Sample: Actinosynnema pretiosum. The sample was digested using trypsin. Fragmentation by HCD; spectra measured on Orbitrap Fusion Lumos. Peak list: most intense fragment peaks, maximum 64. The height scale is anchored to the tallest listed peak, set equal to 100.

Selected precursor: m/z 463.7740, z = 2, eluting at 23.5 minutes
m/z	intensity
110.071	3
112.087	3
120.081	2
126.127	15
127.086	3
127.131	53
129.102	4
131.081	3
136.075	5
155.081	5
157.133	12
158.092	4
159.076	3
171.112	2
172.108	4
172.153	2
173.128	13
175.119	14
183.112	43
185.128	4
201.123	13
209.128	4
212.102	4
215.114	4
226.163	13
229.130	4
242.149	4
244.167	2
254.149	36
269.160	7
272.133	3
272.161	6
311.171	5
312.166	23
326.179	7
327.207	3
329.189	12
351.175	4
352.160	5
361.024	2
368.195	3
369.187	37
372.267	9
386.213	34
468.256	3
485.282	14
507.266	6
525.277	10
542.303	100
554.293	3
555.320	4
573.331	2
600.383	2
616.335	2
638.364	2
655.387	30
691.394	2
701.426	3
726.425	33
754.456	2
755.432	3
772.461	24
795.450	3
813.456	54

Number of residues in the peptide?
Peptide length = 10 residues.

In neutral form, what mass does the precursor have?
It is 925.533 Da, since (m/z − 1.00728) × 2 gives that value.

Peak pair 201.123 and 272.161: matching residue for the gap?
The gap amounts to 71.038; the matching residue is alanine (A) at residue mass 71.037.

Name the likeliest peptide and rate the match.
ISAIGVGPGR - almost certain, 99%

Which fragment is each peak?
112.09 [R-NH3 immonium], 127.09 [internal GP-CO], 131.08 [internal SA-CO], 155.08 [internal GP], 157.13 [internal AI-CO], 158.09 [y1-NH3], 159.08 [internal SA], 171.11 [internal IG], 173.13 [a2], 175.12 [y1], 183.11 [b2-H2O], 185.13 [internal AI], 201.12 [b2], 212.10 [internal GPG], 215.11 [y2-NH3], 242.15 [internal AIG], 244.17 [a3], 254.15 [b3-H2O], 272.16 [b3], 311.17 [internal GVGP], 312.17 [y3-NH3], 329.19 [y3], 369.19 [y4-NH3], 386.21 [y4], 468.26 [y5-NH3], 485.28 [y5], 525.28 [y6-NH3], 542.30 [y6], 638.36 [y7-NH3], 655.39 [y7], 726.43 [y8], 795.45 [y9-H2O], 813.46 [y9]

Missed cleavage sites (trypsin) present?
None were missed.

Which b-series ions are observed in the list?
b2 and b3.